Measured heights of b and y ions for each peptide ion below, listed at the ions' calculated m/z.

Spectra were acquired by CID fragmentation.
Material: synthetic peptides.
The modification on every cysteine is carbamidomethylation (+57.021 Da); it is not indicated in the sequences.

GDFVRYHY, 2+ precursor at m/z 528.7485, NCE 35
[182.081, 50] (y1);
[319.140, 80] (y2);
[320.124, 70] (b3);
[369.682, 30] (b6^2+);
[419.193, 20] (b4);
[438.212, 999] (b7^2+);
[442.724, 979] (y6^2+);
[482.203, 50] (y3);
[500.238, 40] (y7^2+);
[575.294, 100] (b5);
[638.305, 160] (y4);
[737.373, 110] (y5);
[738.357, 190] (b6);
[875.416, 160] (b7);
[884.441, 30] (y6)

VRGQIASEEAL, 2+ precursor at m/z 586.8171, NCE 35
[203.139, 50] (y2);
[256.177, 20] (b2);
[332.182, 30] (y3);
[421.230, 30] (b8^2+);
[441.257, 60] (b4);
[461.224, 40] (y4);
[485.751, 280] (b9^2+);
[521.270, 999] (b10^2+);
[537.283, 20] (y10^2+);
[548.256, 90] (y5);
[554.341, 200] (b5);
[619.293, 60] (y6);
[625.378, 250] (b6);
[712.410, 120] (b7);
[732.377, 40] (y7);
[841.453, 130] (b8);
[917.457, 30] (y9);
[970.495, 220] (b9);
[1041.532, 80] (b10)

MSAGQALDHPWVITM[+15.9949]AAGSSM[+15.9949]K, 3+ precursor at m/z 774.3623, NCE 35
[290.117, 40] (b3);
[294.148, 40] (y2);
[298.639, 20] (y6^2+);
[347.138, 30] (b4);
[381.180, 80] (y3);
[407.675, 30] (y8^2+);
[458.199, 200] (y9^2+);
[468.212, 130] (y4);
[475.197, 80] (b5);
[504.732, 20] (b10^2+);
[514.741, 100] (y10^2+);
[525.234, 480] (y5);
[546.234, 90] (b6);
[564.275, 30] (y11^2+);
[596.271, 390] (y6);
[597.772, 140] (b11^2+);
[647.306, 270] (b12^2+);
[657.315, 40] (y12^2+);
[659.318, 120] (b7);
[667.308, 390] (y7);
[703.848, 220] (b13^2+);
[705.841, 260] (y13^2+);
[754.372, 300] (b14^2+);
[814.343, 260] (y8);
[827.889, 220] (b15^2+);
[831.884, 260] (y15^2+);
[863.408, 210] (b16^2+);
[888.426, 370] (y16^2+);
[898.927, 490] (b17^2+);
[911.404, 140] (b9);
[915.391, 539] (y9);
[923.945, 669] (y17^2+);
[927.437, 200] (b18^2+);
[970.953, 80] (b19^2+);
[987.974, 80] (y18^2+);
[1008.457, 100] (b10);
[1014.469, 60] (b20^2+);
[1016.485, 579] (y19^2+);
[1028.475, 270] (y10);
[1052.004, 999] (y20^2+);
[1087.987, 130] (b21^2+);
[1095.520, 669] (y21^2+);
[1127.543, 60] (y11);
[1194.536, 40] (b11);
[1293.604, 110] (b12);
[1313.623, 30] (y12);
[1406.688, 90] (b13);
[1410.676, 20] (y13);
[1507.736, 10] (b14)